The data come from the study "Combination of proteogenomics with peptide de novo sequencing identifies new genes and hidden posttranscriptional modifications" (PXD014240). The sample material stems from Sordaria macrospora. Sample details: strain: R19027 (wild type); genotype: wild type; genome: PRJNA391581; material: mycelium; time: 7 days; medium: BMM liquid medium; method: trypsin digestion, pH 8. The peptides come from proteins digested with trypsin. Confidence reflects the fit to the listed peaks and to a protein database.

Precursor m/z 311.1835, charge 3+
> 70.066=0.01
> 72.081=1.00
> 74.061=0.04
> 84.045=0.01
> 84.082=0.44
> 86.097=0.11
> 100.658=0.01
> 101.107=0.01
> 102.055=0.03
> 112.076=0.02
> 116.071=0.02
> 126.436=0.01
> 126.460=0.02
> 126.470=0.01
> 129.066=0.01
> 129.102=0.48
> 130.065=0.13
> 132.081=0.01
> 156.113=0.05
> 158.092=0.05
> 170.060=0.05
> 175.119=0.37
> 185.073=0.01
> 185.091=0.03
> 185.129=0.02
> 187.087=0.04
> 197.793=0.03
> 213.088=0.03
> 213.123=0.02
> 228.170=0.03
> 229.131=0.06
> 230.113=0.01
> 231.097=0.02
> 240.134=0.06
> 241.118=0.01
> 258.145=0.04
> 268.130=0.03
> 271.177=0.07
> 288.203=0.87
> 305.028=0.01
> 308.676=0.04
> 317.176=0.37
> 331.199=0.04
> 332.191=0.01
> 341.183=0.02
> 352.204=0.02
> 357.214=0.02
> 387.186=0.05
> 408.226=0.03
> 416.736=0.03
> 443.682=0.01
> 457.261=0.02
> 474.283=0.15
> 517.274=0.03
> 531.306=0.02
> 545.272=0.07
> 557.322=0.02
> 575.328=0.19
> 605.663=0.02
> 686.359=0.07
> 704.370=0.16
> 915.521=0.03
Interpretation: VKETWLR - 0.99
Modifications: none
Mass error: -0.0 ppm
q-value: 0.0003
Protein: Amidohydrolase-related domain-containing protein (SMACR_08732, A0A8S9A374)
Location: 523-529
Taxon: Sordaria macrospora
Observed mass: 930.529 Da
Ion assignments:
* 72.081 = imm. V
* 288.203 = y2
* 84.082 = imm. K-17
* 175.119 = y1
* 575.328 = y4
* 704.370 = y5
* 474.283 = y3
* 86.097 = imm. L/I
* 545.272 = int(KETW)
* 686.359 = y5-18
* 271.177 = y2-17
* 240.134 = int(KE-18)
* 229.131 = y3-17^2
* 158.092 = y1-17
* 258.145 = int(KE)
* 74.061 = imm. T
* 102.055 = imm. E
* 408.226 = y6-17^2
* 228.170 = b2
* 213.088 = int(ET-18)
* 416.736 = y6^2
* 357.214 = b3
* 457.261 = y3-17
* 557.322 = y4-18
* 231.097 = int(ET)
* 101.107 = imm. K
* 84.045 = imm. E-18